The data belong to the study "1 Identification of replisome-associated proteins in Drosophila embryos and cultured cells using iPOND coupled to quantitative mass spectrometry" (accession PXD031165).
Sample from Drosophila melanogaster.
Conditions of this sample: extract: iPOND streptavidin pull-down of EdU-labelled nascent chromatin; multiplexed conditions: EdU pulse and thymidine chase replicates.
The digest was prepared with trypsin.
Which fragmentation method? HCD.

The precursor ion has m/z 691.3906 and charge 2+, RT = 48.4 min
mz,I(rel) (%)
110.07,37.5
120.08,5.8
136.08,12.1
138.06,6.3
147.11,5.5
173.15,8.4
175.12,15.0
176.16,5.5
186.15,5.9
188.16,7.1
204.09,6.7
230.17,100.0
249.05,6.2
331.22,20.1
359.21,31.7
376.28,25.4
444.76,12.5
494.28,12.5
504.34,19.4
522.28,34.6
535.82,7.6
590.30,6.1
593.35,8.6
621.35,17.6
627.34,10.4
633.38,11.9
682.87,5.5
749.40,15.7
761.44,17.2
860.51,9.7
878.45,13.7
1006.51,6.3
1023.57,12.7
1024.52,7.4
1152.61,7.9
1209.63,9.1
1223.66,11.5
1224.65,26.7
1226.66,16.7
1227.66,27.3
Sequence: (+229.16)-EYVQEQK(+229.16) (high)
Modified residues: a TMT 6/10/11-plex tag on the N-terminus and a TMT 6/10/11-plex tag on K7
Monoisotopic mass: 1380.7655 Da
Matched intensity: 59%
Bonds covered: 6 of 6
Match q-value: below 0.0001
Precursor neutral mass: 1380.767 Da
Ions assigned: 376.28 -> y1; 504.34 -> y2; 633.38 -> y3; 761.44 -> y4; 860.51 -> y5; 1023.57 -> y6; 359.21 -> b1; 522.28 -> b2; 621.35 -> b3; 749.40 -> b4; 878.45 -> b5; 1006.51 -> b6; 331.22 -> a1; 494.28 -> a2; 593.35 -> a3; 136.08 -> immonium Y; 230.17 -> tag ion